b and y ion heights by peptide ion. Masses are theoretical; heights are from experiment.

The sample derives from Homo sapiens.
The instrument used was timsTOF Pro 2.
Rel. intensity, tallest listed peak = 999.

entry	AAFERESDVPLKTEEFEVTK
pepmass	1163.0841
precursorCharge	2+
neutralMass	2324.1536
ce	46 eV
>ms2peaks
906.395;520 b8
982.473;708 y8
1005.464;583 b9
1320.705;718 y11
1419.773;718 y12
1621.832;999 y14

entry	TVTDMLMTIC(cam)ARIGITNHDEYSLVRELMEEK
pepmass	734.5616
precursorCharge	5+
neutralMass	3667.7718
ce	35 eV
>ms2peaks
276.155;474 y2
405.198;594 y3
417.198;386 b4
649.323;702 y5
661.323;594 b6
698.861;651 y11++
753.878;854 b13++
763.382;600 y12++
838.930;999 b15++
946.446;619 y15++
996.970;835 y16++
1053.512;272 y17++
1146.619;557 y9

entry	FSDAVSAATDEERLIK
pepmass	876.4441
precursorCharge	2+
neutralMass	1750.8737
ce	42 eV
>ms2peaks
421.172;679 b4
520.240;921 b5
607.272;902 b6
787.467;456 y6
902.494;979 y7
1003.542;786 y8
1074.579;999 y9
1331.717;310 y12

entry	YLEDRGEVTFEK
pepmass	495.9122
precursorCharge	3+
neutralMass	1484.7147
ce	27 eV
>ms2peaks
276.155;528 y2
423.224;746 y3
524.271;208 y4
540.770;746 y9++
605.291;999 y10++
605.791;449 b10++
661.833;836 y11++
734.347;370 b6
1063.505;174 b9

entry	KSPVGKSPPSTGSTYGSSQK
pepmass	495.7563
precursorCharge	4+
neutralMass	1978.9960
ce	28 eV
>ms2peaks
225.121;634 y4++
275.171;565 y2
342.706;360 b7++
362.203;330 y3
391.232;517 b8++
412.255;304 b4
439.758;573 b9++
449.235;282 y4
469.277;348 b5
483.274;513 b10++
506.257;999 y5
508.238;348 y10++
533.798;504 b11++
562.309;604 b12++
597.372;439 b6
669.320;582 y6
756.370;230 y15++
770.368;239 y7
781.457;278 b8
857.400;382 y8
878.509;348 b9
914.421;235 y9
965.541;100 b10
1066.589;300 b11